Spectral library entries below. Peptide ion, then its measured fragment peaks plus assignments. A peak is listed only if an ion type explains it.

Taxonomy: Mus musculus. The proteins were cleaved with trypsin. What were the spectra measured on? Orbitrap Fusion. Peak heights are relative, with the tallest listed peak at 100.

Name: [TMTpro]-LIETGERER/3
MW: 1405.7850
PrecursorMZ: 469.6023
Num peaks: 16
175.12 68 y1
230.64 19 y3++
304.16 25 y2
305.22 36 cleaved tag
374.19 37 y6++
390.30 25 a1
418.30 100 b1
531.38 42 b2
629.30 32 y5-NH3
646.33 18 y5
660.43 25 b3
730.35 35 y6-NH3
747.38 18 y6
859.39 56 y7-NH3
876.42 14 y7
972.48 54 y8-NH3
Match confidence: confident